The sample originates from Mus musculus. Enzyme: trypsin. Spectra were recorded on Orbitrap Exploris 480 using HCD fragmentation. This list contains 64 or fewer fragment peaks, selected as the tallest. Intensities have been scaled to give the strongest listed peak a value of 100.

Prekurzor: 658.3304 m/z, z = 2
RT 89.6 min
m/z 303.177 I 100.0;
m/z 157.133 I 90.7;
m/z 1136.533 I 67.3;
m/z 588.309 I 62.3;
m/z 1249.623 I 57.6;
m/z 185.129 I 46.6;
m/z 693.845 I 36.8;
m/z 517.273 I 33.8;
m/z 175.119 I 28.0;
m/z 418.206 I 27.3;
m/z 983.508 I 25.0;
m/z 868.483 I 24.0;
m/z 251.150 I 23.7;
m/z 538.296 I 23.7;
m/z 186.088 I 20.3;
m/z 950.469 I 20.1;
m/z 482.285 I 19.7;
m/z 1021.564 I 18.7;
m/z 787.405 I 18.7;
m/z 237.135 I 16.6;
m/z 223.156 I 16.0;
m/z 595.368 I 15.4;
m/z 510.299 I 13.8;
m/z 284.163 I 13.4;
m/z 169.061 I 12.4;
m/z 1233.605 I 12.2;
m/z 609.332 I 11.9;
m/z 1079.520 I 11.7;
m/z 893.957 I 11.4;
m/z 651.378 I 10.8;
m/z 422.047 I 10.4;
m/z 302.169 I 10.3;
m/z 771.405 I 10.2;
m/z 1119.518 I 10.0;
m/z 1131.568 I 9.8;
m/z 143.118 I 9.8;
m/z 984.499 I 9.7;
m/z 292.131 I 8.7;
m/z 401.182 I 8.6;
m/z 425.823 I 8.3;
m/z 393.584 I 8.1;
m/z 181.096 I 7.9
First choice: ANFDSWIGLHR (prob. 90%)
PTMs: none; Formula: C60H86N18O16; Theoretical neutral mass: 1314.6469 Da; Error: -0.5 ppm; Cleavages seen: 6 of 10; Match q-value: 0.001; Neutral mass: 1314.646 Da; Stretches of unproven order: A1-N2, S5-W6, G8-H10
Peak assignments:
mz,ion
169.061,b2-17
175.119,y1
186.088,b2
482.285,y4
595.368,y5
868.483,y7
983.508,y8
Likely co-fragmented peptide: LASTLVHLGEYQAAVDGAR, charge 3, m/z 657.68; its peaks: b2 185.129, y3 303.177, y4 418.206, y5 517.273, y6 588.309, y8 787.405, y9 950.469, b10 1021.564, y10 1079.520, y11 1136.533, y12 1249.623